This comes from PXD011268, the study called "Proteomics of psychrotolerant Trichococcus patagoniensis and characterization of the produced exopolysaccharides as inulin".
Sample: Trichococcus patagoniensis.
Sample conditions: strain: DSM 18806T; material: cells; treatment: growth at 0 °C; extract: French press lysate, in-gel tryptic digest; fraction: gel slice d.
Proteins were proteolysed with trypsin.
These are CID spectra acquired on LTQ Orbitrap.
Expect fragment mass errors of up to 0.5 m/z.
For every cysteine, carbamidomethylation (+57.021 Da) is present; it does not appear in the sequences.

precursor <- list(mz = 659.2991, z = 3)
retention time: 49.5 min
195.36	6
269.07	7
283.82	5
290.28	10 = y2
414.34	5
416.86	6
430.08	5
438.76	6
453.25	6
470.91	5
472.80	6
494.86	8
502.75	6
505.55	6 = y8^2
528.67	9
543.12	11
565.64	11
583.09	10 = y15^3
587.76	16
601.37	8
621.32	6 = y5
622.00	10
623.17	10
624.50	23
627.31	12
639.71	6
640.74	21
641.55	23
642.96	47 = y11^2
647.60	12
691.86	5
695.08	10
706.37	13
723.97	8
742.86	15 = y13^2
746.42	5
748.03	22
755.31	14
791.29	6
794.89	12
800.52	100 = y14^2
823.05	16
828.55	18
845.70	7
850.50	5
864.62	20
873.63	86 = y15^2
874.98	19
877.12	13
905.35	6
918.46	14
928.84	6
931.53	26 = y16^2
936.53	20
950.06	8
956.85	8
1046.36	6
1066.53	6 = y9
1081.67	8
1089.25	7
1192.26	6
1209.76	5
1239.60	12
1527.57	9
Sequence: NDFDSLMSGFLKDSEDR (near certain, 99%)
Elemental formula: C83H126N22O32S | Calculated monoisotopic mass: 1974.8629 Da | Matched intensity: 36% | Bonds covered: 9 of 16 | Order not fixed by the main ion series: S5-L6, M7-S8, F10-K12, D13-E15, D16-R17